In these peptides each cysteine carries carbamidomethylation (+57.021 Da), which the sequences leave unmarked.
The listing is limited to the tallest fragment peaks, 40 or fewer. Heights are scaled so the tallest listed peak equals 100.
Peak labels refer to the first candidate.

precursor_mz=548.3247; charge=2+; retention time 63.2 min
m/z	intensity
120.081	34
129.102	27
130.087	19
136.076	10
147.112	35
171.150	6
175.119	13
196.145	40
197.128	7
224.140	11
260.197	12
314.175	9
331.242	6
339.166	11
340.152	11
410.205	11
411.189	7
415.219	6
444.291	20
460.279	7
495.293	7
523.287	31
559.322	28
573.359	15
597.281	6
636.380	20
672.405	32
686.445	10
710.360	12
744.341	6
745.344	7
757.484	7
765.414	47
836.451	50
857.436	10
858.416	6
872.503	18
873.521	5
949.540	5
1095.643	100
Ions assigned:
m/z 129.102: y1-18
m/z 130.087: y1-17
m/z 147.112: y1
m/z 224.140: b2-18
m/z 260.197: y2
m/z 339.166: b3
m/z 410.205: b4
m/z 460.279: y4
m/z 495.293: a5
m/z 523.287: b5
m/z 573.359: y5
m/z 636.380: b6
m/z 686.445: y6
m/z 757.484: y7
m/z 765.414: b7
m/z 836.451: b8
m/z 949.540: b9
m/z 1095.643: prec
ID: QLD(-h2o)ALLEALK, very low
Measured neutral mass: 1094.635 Da

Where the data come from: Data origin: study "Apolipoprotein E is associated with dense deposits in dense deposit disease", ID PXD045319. Sample: Homo sapiens. FFPE kidney sections; glomeruli laser-microdissected, heat-extracted in Tris/zwittergent, reduced (TCEP), alkylated, trypsin/LysC digested; nanoLC C18 80-min gradient, DDA on Orbitrap Exploris 480 or Q Exactive HF. Sample conditions: material: laser-microdissected glomeruli (FFPE kidney biopsy). Peptides were produced with trypsin as the protease.